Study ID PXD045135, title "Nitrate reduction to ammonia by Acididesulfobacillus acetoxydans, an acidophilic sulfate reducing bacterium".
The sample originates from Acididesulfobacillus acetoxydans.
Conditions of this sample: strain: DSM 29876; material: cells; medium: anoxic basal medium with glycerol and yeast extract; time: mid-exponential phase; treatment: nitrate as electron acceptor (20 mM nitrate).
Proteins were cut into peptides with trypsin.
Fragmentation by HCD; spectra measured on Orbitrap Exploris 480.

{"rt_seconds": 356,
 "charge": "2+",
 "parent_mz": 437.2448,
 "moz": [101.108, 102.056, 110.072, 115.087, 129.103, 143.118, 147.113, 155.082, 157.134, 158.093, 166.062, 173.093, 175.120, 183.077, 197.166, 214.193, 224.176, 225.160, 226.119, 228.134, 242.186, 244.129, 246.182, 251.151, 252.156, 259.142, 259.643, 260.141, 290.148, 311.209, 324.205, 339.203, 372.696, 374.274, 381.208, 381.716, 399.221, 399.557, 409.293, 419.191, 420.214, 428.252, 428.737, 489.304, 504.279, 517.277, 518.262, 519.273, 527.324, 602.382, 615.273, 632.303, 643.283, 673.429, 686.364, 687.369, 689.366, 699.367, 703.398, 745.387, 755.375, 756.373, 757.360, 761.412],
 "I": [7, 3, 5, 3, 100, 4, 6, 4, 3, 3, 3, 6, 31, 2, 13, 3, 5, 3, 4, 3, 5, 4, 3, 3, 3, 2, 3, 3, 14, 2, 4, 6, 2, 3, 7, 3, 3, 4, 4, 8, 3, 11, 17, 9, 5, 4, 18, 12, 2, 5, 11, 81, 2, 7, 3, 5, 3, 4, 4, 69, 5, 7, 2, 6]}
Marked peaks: 101.108 [a1] | 102.056 [E immonium] | 158.093 [y1-NH3] | 175.120 [y1] | 214.193 [a2] | 224.176 [b2-H2O] | 225.160 [b2-NH3] | 228.134 [internal LN] | 242.186 [b2] | 290.148 [y2] | 339.203 [b3-NH3] | 419.191 [y3] | 428.737 [precursor-NH3^2] | 518.262 [y4] | 615.273 [y5-NH3] | 632.303 [y5] | 699.367 [b6] | 745.387 [y6]
Candidate: KLNVEDR
Conf.: confident
Modifications: none
Molecular formula: C36H64N12O13
Explained intensity: 49%
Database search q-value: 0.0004
Protein: Stage 0 sporulation protein A homolog (DEACI_2521, A0A8S0WZ89)
Species: Acididesulfobacillus acetoxydans
Neutral mass: 872.475 Da